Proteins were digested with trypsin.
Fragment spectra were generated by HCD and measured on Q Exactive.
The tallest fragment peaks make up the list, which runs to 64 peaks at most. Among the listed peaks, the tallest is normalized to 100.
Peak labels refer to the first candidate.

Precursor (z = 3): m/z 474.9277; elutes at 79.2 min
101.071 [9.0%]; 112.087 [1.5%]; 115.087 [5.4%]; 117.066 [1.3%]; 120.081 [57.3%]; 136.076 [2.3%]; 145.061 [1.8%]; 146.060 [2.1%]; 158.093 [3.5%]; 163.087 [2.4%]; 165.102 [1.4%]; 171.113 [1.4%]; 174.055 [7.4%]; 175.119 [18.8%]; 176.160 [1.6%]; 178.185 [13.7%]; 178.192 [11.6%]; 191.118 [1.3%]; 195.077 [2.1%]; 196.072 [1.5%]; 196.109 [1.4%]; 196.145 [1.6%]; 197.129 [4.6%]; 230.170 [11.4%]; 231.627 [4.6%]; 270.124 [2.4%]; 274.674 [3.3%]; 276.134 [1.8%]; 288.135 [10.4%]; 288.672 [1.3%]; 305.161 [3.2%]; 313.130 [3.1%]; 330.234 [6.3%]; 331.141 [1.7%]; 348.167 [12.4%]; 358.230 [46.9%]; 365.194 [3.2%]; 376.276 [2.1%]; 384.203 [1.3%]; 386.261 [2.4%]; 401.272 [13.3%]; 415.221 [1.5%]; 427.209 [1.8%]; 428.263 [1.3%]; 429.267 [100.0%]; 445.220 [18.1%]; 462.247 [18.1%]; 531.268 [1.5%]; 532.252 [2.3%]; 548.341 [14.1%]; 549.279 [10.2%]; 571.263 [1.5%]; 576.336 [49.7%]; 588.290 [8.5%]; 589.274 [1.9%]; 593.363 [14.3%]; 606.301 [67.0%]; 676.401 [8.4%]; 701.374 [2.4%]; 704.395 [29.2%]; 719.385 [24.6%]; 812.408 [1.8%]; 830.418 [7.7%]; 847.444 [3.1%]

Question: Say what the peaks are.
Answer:
y1 +R: 175.119
y2 +W[+3.9949]: 365.194
y3 +P: 462.247
y3^2+: 231.627
y4 +S: 549.279
y5 +G: 606.301
y6 +I: 719.385
y7 +Q: 847.444
b1 +[+229.1629]-Q: 358.230
b2 +A: 429.267
b3 +F: 576.336
b4 +Q: 704.395
y1-NH3: 158.093
y2-NH3: 348.167
y3-NH3: 445.220
y4-H2O: 531.268
y4-NH3: 532.252
y5-H2O: 588.290
y5-NH3: 589.274
y6-H2O: 701.374
y7-NH3: 830.418
y7-H2O^2+: 415.221
a1: 330.234
a2: 401.272
a3: 548.341
a4: 676.401
internal-GS-CO: 117.066
internal-GS: 145.061
internal-IG: 171.113
internal-FQ: 276.134
internal-PW[+3.9949]: 288.135
Imm-Q: 101.071
Imm-R-NH3: 112.087
Imm-F: 120.081
tag ion: 230.170

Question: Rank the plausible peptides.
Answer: [+229.1629]-QAFQIGSPW[+3.9949]R - 90%

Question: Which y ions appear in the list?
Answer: y1, y2, y3, y4, y5, y6 and y7.

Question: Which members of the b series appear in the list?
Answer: b1, b2, b3 and b4.